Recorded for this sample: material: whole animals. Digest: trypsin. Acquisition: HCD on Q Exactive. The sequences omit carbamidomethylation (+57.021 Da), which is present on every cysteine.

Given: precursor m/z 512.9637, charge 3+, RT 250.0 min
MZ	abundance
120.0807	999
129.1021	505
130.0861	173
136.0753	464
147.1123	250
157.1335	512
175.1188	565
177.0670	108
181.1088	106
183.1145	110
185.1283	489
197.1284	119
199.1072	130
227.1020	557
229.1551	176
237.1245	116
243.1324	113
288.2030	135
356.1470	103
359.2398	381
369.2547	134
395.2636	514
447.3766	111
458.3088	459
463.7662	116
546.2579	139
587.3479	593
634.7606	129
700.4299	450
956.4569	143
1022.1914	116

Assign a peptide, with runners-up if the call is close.
ALIAGGGAPEIEVALR, high

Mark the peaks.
{"157.1335": "a2", "175.1188": "y1", "185.1283": "b2", "199.1072": "internal-PE-CO", "227.1020": "internal-PE", "243.1324": "internal-EI", "288.2030": "y2", "359.2398": "y3", "458.3088": "y4", "463.7662": "y8(2+)", "587.3479": "y5", "700.4299": "y6"}

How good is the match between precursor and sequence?
By calculation the m/z is 512.9630, which means an error of +1.4 ppm.

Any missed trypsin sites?
None present.

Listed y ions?
y1, y2, y3, y4, y5, y6 and y8.